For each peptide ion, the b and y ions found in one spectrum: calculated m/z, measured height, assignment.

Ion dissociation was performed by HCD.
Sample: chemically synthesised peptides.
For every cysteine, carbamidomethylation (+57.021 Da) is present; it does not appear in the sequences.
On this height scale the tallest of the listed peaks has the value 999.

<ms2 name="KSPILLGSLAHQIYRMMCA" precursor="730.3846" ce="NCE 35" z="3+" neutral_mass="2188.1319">
<mass_to_charge>157.0972 216.1343 250.0856 313.1870 381.1261 426.2711 539.3552 559.3400 605.2699 623.3693 640.7885 652.4392 668.2677 740.8465 769.3572 796.4927 825.8993 831.3310 882.4413 938.9833 944.4151 980.6139 987.5097 1031.0258 1072.4736 1209.5326 1280.5697 1537.7073</mass_to_charge>
<I>135 405 378 27 54 27 54 54 459 108 81 54 189 81 621 27 648 486 999 270 540 135 540 270 540 351 189 27</I>
<assignment>"b(3)^2+" "b(2)" "y(2)" "b(3)" "y(3)" "b(4)" "b(5)" "b(11)^2+" "y(9)^2+" "b(12)^2+" "y(10)^2+" "b(6)" "y(5)" "y(12)^2+" "y(13)^2+" "b(8)" "y(14)^2+" "y(6)" "y(15)^2+" "y(16)^2+" "y(7)" "b(10)" "y(17)^2+" "y(18)^2+" "y(8)" "y(9)" "y(10)" "y(13)"</assignment>
</ms2>

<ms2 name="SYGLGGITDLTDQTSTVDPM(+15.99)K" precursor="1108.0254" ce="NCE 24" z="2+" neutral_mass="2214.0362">
<mass_to_charge>147.1128 251.1026 294.1482 308.1241 391.2010 421.2082 478.2296 506.2279 535.2511 605.2963 648.3351 706.3440 749.3828 784.3615 793.3760 864.4098 869.4142 894.4237 897.9249 954.4670 977.4938 982.9777 1022.4823 1064.5094 1078.5415 1137.5093 1193.5685 1238.5569 1321.6271 1351.6410 1422.6747 1466.6680 1509.7068 1567.7156 1610.7544 1680.7997 1709.8229 1737.8212 1794.8425 1824.8497</mass_to_charge>
<I>40 60 30 320 999 110 70 629 130 90 270 110 90 30 210 150 30 200 110 100 150 310 140 30 80 270 60 410 50 180 40 240 20 539 20 50 60 80 150 130</I>
<assignment>"y(1)" "b(2)" "y(2)" "b(3)" "y(3)" "b(4)" "b(5)" "y(4)" "b(6)" "y(5)" "b(7)" "y(6)" "b(8)" "y(14)^2+" "y(7)" "b(9)" "y(16)^2+" "y(8)" "y(17)^2+" "y(18)^2+" "b(10)" "y(19)^2+" "y(9)" "y(20)^2+" "b(11)" "y(10)" "b(12)" "y(11)" "b(13)" "y(12)" "b(14)" "y(13)" "b(15)" "y(14)" "b(16)" "y(15)" "b(17)" "y(16)" "y(17)" "b(18)"</assignment>
</ms2>

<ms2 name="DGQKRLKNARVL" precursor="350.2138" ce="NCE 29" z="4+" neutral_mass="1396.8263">
<mass_to_charge>132.1019 173.0557 231.1703 276.1680 286.6794 314.1823 349.7008 366.5804 387.2714 389.8950 407.2689 409.2666 413.7483 428.2737 458.3085 485.3195 549.3669 572.3515 584.3389</mass_to_charge>
<I>130 40 20 10 20 20 10 30 90 200 20 10 70 999 310 60 250 140 20</I>
<assignment>"y(1)" "b(2)" "y(2)" "b(7)^3+" "y(5)^2+" "b(8)^3+" "b(6)^2+" "y(9)^3+" "y(3)" "b(10)^3+" "y(7)^2+" "y(10)^3+" "b(7)^2+" "y(11)^3+" "y(4)" "y(8)^2+" "y(9)^2+" "y(5)" "b(10)^2+"</assignment>
</ms2>

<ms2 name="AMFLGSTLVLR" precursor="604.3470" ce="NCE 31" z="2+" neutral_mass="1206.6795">
<mass_to_charge>175.1190 203.0849 288.2030 350.1533 387.2714 463.2374 500.3555 503.3082 520.2588 601.4032 607.2908 688.4352 745.4567 858.5407 1005.6091</mass_to_charge>
<I>60 310 40 340 30 30 40 30 10 60 40 140 999 390 280</I>
<assignment>"y(1)" "b(2)" "y(2)" "b(3)" "y(3)" "b(4)" "y(4)" "y(9)^2+" "b(5)" "y(5)" "b(6)" "y(6)" "y(7)" "y(8)" "y(9)"</assignment>
</ms2>

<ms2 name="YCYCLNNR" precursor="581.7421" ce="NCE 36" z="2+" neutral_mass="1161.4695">
<mass_to_charge>175.1190 289.1619 324.1013 403.2048 487.1646 516.2889 676.3195 839.3829 999.4135</mass_to_charge>
<I>100 60 350 170 10 290 609 999 240</I>
<assignment>"y(1)" "y(2)" "b(2)" "y(3)" "b(3)" "y(4)" "y(5)" "y(6)" "y(7)"</assignment>
</ms2>

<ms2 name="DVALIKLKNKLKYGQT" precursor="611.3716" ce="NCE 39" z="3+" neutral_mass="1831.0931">
<mass_to_charge>120.0655 215.1026 248.1241 286.1397 305.1456 399.2238 468.2089 512.3079 540.3140 596.3038 596.8561 660.9036 709.3879 717.4456 753.4869 773.9876 809.5062 837.4828 951.5258 1079.6207 1192.7048 1320.7998</mass_to_charge>
<I>180 999 50 579 20 120 40 30 20 230 30 150 120 60 20 30 80 60 90 100 80 50</I>
<assignment>"y(1)" "b(2)" "y(2)" "b(3)" "y(3)" "b(4)" "y(4)" "b(5)" "y(9)^2+" "y(5)" "y(10)^2+" "y(11)^2+" "y(6)" "y(12)^2+" "b(7)" "y(13)^2+" "y(14)^2+" "y(7)" "y(8)" "y(9)" "y(10)" "y(11)"</assignment>
</ms2>

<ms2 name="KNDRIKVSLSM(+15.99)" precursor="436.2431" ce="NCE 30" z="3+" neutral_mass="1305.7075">
<mass_to_charge>166.0532 253.0853 257.6403 358.1721 366.1693 378.2298 397.2280 427.7640 471.2800 475.2786 527.8220 532.7921 571.3380 589.8135 627.3573 755.4523 854.5207 941.5527</mass_to_charge>
<I>999 430 10 30 10 40 80 60 140 30 549 20 480 170 40 30 20 20</I>
<assignment>"y(1)" "y(2)" "b(4)^2+" "b(3)" "y(3)" "b(6)^2+" "y(7)^2+" "b(7)^2+" "b(8)^2+" "y(8)^2+" "b(9)^2+" "y(9)^2+" "b(10)^2+" "y(10)^2+" "b(5)" "b(6)" "b(7)" "b(8)"</assignment>
</ms2>

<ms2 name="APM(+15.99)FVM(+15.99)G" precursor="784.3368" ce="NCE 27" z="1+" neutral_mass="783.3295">
<mass_to_charge>169.0972 223.0747 316.1326 322.1431 463.2010 469.2115 562.2694 616.2469 709.3048 713.2997</mass_to_charge>
<I>20 50 100 70 340 90 999 150 440 130</I>
<assignment>"b(2)" "y(2)" "b(3)" "y(3)" "b(4)" "y(4)" "b(5)" "y(5)" "b(6)" "y(6)"</assignment>
</ms2>